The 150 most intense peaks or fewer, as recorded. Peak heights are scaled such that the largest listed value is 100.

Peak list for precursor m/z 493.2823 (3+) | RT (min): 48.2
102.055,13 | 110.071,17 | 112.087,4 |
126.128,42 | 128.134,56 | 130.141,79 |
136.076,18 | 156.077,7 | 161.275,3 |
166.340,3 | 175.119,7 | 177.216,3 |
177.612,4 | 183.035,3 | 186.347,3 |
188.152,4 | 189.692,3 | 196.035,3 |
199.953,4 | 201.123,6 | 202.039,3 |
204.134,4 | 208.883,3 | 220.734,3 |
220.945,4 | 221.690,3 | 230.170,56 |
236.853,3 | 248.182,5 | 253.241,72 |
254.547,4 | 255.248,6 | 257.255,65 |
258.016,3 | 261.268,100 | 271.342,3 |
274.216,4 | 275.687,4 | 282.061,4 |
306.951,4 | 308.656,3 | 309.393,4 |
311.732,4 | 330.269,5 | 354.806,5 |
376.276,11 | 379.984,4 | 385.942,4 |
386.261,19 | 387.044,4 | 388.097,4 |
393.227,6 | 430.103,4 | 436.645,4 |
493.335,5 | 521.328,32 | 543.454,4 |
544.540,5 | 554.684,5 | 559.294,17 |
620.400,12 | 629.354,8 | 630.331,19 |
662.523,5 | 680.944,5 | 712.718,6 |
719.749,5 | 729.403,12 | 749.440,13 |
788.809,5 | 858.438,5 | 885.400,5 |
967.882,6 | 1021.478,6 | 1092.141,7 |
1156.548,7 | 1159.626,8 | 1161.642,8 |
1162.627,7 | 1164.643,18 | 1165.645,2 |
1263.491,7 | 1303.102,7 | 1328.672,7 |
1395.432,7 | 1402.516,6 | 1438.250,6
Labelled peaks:
m/z 175.119: y1 +R
m/z 559.294: y5
m/z 630.331: y6 +A
m/z 729.403: y7 +V
m/z 858.438: y8 +E
m/z 521.328: b2 +YK[TMT6plex]
m/z 620.400: b3 +V
m/z 749.440: b4 +E
m/z 102.055: Imm-E
m/z 112.087: Imm-R-17
m/z 136.076: Imm-Y
m/z 230.170: cleaved tag
m/z 126.128: reporter
m/z 128.134: reporter
m/z 130.141: reporter
Candidate: YK[TMT6plex]VEVAAQANR (very strong, 99%)
Modified residues: a TMT 6/10/11-plex tag on K2 | Precursor error: -0.1 ppm | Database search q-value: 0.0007 | Protein: 14-3-3 protein gamma/eta (MGAL_10B084759, A0A8B6CDR3) | Location: 133-143 | Order not shown by the fragments: Y1-K2, A7-N10

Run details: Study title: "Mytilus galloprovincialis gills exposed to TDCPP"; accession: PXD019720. Taxonomy: Mytilus galloprovincialis. Conditions of this sample: run type: fraction series; material: gills; mixed conditions: control, solvent control (acetone) and TDCPP 10 µg/L at 7 and 28 days; extract: high pH reversed-phase peptide fraction; fraction: fraction 4. Protein digestion was performed with trypsin. The peptides were measured on LTQ Orbitrap Elite.